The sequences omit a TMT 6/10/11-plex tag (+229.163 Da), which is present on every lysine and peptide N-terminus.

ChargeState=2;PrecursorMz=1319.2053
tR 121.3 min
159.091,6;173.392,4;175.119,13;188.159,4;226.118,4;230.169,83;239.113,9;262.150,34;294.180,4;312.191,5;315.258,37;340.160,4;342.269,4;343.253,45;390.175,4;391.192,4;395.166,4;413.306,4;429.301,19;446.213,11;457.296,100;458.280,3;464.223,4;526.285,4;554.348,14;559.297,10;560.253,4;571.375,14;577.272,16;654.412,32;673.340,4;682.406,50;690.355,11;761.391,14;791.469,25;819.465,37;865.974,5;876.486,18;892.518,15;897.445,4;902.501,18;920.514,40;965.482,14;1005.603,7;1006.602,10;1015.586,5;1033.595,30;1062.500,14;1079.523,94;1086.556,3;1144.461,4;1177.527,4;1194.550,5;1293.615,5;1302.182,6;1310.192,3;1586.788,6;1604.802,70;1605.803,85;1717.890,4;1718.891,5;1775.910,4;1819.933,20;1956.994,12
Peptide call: INPQHTIPTLVDNGFALWESR
Confidence in the match: low, 50%
Alternative assignments: LNPQHTIPTLVDNGFAIWESR, low, 50%
I/L variants: identical fragment masses.
Fragment assignments for the first candidate: 175.119 [y1+], 262.150 [y2+], 391.192 [y3+], 577.272 [y4+], 690.355 [y5+], 761.391 [y6+], 965.482 [y8+], 1079.523 [y9+], 1194.550 [y10+], 1293.615 [y11+], 1604.802 [y14+], 1717.890 [y15+], 343.253 [b1+], 457.296 [b2+], 554.348 [b3+], 682.406 [b4+], 819.465 [b5+], 920.514 [b6+], 1033.595 [b7+], 1062.500 [y9-NH3+], 1177.527 [y10-NH3+], 1586.788 [y14-H2O+], 902.501 [b6-H2O+], 1015.586 [b7-H2O+], 315.258 [a1+], 429.301 [a2+], 654.412 [a4+], 791.469 [a5+], 892.518 [a6+], 1005.603 [a7+], 1310.192 [parent-H2O++], 226.118 [int(PQ)], 239.113 [int(HT)], 294.180 [int(TIP-H2O)], 312.191 [int(TIP)], 340.160 [int(NPQ)], 390.175 [int(NGFA)], 464.223 [int(PQHT)], 526.285 [int(PTLVD)], 159.091 [imm. W], 230.169 [cleaved tag], 1605.803 [y14+ 13C], 1718.891 [y15+ 13C]

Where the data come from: The sample was obtained from Drosophila melanogaster. The sample: run type: fraction series; strain: w1118; material: thorax (skeletal muscle), male; mixed conditions: age 1 week and 8 weeks; fraction: 3. Proteins were proteolysed with trypsin. Fragmentation: HCD; instrument: Orbitrap Fusion.